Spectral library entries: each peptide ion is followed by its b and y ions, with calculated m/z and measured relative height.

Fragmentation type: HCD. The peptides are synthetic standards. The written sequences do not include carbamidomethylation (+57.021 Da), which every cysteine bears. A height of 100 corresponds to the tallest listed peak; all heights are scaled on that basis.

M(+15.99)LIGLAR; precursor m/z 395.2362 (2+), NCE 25
moz:175.1190 | intensity:6 | assignment:y1
moz:246.1561 | intensity:9 | assignment:y2
moz:261.1267 | intensity:25 | assignment:b2
moz:265.1765 | intensity:2 | assignment:y5²⁺
moz:359.2401 | intensity:5 | assignment:y3
moz:374.2108 | intensity:20 | assignment:b3
moz:416.2616 | intensity:83 | assignment:y4
moz:529.3456 | intensity:100 | assignment:y5
moz:642.4297 | intensity:15 | assignment:y6

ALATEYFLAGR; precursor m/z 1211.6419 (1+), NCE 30
moz:175.1190 | intensity:69 | assignment:y1
moz:232.1404 | intensity:22 | assignment:y2
moz:486.2558 | intensity:20 | assignment:b5
moz:649.3192 | intensity:24 | assignment:b6
moz:726.3933 | intensity:100 | assignment:y6
moz:796.3876 | intensity:41 | assignment:b7
moz:909.4716 | intensity:28 | assignment:b8

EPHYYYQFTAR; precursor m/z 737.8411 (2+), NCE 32
moz:175.1190 | intensity:12 | assignment:y1
moz:227.1026 | intensity:2 | assignment:b2
moz:246.1561 | intensity:4 | assignment:y2
moz:347.2037 | intensity:6 | assignment:y3
moz:364.1616 | intensity:13 | assignment:b3
moz:494.2722 | intensity:11 | assignment:y4
moz:527.2249 | intensity:2 | assignment:b4
moz:622.3307 | intensity:16 | assignment:y5
moz:624.7935 | intensity:63 | assignment:y9²⁺
moz:673.3198 | intensity:11 | assignment:y10²⁺
moz:785.3940 | intensity:46 | assignment:y6
moz:948.4574 | intensity:100 | assignment:y7
moz:1111.5208 | intensity:81 | assignment:y8
moz:1248.5796 | intensity:17 | assignment:y9

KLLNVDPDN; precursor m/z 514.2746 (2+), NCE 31
moz:133.0608 | intensity:42 | assignment:y1
moz:345.1405 | intensity:39 | assignment:y3
moz:355.2704 | intensity:17 | assignment:b3
moz:460.1674 | intensity:12 | assignment:y4
moz:469.3133 | intensity:8 | assignment:b4
moz:568.3817 | intensity:26 | assignment:b5
moz:683.4086 | intensity:100 | assignment:b6
moz:895.4883 | intensity:30 | assignment:b8